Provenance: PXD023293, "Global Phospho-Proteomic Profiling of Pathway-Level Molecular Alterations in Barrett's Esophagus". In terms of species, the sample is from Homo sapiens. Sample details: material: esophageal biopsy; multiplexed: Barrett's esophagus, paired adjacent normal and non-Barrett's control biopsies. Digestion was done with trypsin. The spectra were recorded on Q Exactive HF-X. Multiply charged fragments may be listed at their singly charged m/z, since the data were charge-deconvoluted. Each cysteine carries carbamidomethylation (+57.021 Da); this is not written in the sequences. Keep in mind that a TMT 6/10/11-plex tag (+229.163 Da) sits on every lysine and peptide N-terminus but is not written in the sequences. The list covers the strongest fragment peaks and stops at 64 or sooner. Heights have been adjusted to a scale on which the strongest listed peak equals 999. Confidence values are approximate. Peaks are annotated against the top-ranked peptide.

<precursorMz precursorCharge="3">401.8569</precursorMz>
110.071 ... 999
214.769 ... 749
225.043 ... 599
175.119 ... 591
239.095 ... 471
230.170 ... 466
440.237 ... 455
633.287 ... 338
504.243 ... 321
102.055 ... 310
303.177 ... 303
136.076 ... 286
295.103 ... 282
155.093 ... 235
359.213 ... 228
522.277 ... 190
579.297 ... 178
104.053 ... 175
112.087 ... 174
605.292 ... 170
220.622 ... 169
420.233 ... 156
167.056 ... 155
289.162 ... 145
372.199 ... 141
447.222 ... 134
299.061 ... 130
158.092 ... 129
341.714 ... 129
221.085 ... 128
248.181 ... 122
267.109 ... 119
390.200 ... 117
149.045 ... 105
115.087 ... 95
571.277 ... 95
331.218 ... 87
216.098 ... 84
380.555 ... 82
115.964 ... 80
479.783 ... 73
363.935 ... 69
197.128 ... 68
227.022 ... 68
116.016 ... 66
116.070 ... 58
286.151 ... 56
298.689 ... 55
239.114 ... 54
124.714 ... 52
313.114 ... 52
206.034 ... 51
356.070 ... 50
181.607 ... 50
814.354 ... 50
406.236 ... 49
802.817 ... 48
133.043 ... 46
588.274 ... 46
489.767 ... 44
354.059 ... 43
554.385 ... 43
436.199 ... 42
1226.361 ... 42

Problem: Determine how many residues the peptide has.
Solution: Residues: 8.

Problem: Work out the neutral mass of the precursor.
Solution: 1202.549 Da, obtained as 3 × (m/z − 1.00728).

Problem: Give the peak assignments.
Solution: [(175.119, "y1"), (303.177, "y2"), (440.237, "y3"), (220.622, "y3++"), (571.277, "y4"), (390.200, "b1"), (447.222, "b2"), (504.243, "b3"), (633.287, "b4"), (158.092, "y1-NH3"), (286.151, "y2-NH3"), (605.292, "a4"), (102.055, "imm E"), (104.053, "imm M"), (110.071, "imm H"), (112.087, "imm R-NH3"), (133.043, "imm C(cam)"), (230.170, "whole tag")]

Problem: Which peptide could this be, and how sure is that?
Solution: CGGEMHQR
Estimated confidence: very strong, 99%
Could also be: none

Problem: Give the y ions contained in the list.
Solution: y1, y2, y3 and y4.

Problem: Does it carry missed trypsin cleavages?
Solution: None were missed.

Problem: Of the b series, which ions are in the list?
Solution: b1, b2, b3 and b4.